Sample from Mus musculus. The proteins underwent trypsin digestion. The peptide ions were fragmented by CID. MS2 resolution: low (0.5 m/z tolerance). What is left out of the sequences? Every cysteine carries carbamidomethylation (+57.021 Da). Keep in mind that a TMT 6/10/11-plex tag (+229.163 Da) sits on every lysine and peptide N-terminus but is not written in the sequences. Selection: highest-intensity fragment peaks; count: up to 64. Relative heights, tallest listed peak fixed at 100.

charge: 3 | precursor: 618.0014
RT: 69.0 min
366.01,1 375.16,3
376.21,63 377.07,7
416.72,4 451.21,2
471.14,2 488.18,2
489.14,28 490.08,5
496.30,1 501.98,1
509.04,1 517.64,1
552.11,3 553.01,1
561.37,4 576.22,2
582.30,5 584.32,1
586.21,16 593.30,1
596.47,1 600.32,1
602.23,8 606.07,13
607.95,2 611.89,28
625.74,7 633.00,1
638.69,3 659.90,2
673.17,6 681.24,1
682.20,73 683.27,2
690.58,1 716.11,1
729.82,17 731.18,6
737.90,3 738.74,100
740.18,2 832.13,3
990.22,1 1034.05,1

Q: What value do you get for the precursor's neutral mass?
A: 1850.982 Da = 3 × (m/z − 1.00728).

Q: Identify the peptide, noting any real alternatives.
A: ACQAATSDSELLK 99%

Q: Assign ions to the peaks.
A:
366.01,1[?] 375.16,3[?]
376.21,63[y1+] 377.07,7[y1+ iso1]
416.72,4[b6++] 451.21,2[?]
471.14,2[?] 488.18,2[?]
489.14,28[y2+] 490.08,5[y2+ iso1]
496.30,1[?] 501.98,1[?]
509.04,1[?] 517.64,1[?]
552.11,3[?] 553.01,1[?]
561.37,4[?] 576.22,2[?]
582.30,5[?] 584.32,1[?]
586.21,16[?] 593.30,1[?]
596.47,1[?] 600.32,1[?]
602.23,8[y3+] 606.07,13[?]
607.95,2[?] 611.89,28[precursor-H2O+++]
625.74,7[b10++] 633.00,1[?]
638.69,3[?] 659.90,2[?]
673.17,6[b11-H2O++] 681.24,1[?]
682.20,73[b11++] 683.27,2[?]
690.58,1[?] 716.11,1[?]
729.82,17[b12-H2O++] 731.18,6[?]
737.90,3[?] 738.74,100[b12++]
740.18,2[?] 832.13,3[b6+]
990.22,1[?] 1034.05,1[?]

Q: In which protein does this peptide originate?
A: Talin-2 (Tln2, Q71LX4), residues 757 to 769.